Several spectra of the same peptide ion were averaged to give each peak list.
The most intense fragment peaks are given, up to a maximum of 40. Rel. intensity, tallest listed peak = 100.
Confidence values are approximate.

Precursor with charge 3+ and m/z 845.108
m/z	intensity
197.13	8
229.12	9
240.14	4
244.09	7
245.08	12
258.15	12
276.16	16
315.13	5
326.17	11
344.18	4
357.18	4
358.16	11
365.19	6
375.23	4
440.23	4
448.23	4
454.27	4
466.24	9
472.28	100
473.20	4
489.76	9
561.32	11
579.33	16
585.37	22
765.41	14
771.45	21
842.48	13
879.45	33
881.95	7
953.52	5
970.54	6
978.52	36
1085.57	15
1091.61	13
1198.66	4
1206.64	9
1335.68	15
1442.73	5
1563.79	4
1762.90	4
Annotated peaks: 197.13 [int(PV)], 229.12 [int(LD)], 244.09 [int(DQ)], 245.08 [int(DE)], 258.15 [y2-H2O], 276.16 [y2], 315.13 [int(DQA)], 326.17 [int(PVE)], 357.18 [int(LDQ)], 358.16 [int(LDE)], 365.19 [b3], 375.23 [y3], 440.23 [b7^2+], 448.23 [b4-H2O], 454.27 [y4-H2O], 466.24 [b4], 472.28 [y4], 473.20 [int(DELD)], 489.76 [b8^2+], 561.32 [b5-H2O], 579.33 [b5], 585.37 [y5], 765.41 [b6], 771.45 [y6], 842.48 [y7], 879.45 [b7], 881.95 [b15^2+], 953.52 [y8-NH3], 970.54 [y8], 978.52 [b8], 1085.57 [y9], 1091.61 [b9], 1198.66 [y10], 1206.64 [b10], 1335.68 [b11], 1442.73 [y12], 1563.79 [b13], 1762.90 [b15]
Potential peptides:
* (carb)-AIHTLWNVLDELDQAWLPVEK	99%
Modifications: carbamylation on the N-terminus
Molecular formula: C117H177N29O34
Theoretical neutral mass: 2532.3013 Da
Source protein: 2,3-bisphosphoglycerate-dependent phosphoglycerate mutase (gpmA, P62707)
Position in protein: 63-83
Species: Escherichia coli

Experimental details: The sample comes from Escherichia coli. Ion dissociation was performed by HCD.